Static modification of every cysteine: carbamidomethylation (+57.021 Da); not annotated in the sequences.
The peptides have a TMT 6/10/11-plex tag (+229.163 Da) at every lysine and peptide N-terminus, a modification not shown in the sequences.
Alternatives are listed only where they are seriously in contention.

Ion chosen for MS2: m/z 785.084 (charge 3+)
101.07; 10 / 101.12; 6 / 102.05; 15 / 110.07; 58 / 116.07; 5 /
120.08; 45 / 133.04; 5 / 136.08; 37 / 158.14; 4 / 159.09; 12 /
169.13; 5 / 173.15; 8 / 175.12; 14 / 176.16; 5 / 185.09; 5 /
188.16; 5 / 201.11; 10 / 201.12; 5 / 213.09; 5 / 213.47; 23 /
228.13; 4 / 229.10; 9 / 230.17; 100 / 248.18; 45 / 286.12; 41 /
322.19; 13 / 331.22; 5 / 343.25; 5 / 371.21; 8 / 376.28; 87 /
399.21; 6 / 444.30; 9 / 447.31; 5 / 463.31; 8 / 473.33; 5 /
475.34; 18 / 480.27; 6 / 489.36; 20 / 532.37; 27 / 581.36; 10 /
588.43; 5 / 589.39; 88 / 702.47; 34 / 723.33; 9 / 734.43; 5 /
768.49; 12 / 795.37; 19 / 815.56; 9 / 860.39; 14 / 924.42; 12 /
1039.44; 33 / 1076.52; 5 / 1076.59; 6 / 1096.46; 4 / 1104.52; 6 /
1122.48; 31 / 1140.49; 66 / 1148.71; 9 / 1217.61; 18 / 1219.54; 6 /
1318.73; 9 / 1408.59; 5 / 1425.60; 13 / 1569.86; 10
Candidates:
1) SYEGEEDTPMGLLLGGVK [high]
Modified residues: only the fixed ones
Chemical formula: C98[13C]8H171N21[15N]2O34S
Monoisotopic mass: 2352.2289 Da
Bonds covered: 12 of 17
Protein match: Ubiquitin carboxyl-terminal hydrolase 47 (USP47, Q96K76)
Stretches of unproven order: S1-Y2, E3-E5, P9-G11
Explained peaks:
ion	m/z
imm E	102.05
imm Y	136.08
PM-CO internal	201.11
LGG internal	228.13
PM internal	229.10
whole tag	230.17
PMG internal	286.12
y(1)	376.28
PMGL internal	399.21
y(2)	475.34
b(2)	480.27
y(3)	532.37
y(4)	589.39
y(5)	702.47
b(5)	795.37
y(6)	815.56
b(6)	924.42
b(7)	1039.44
b(8)-H2O	1122.48
b(8)	1140.49
b(9)-H2O	1219.54
b(11)	1425.60

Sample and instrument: The origin of the sample is Homo sapiens. Sample details: material: esophageal biopsy; multiplexed: Barrett's esophagus, paired adjacent normal and non-Barrett's control biopsies. Digestion enzyme: trypsin. For these measurements the instrument was Q Exactive HF-X. Fragments with a clear isotope pattern were recalculated as singly charged ions.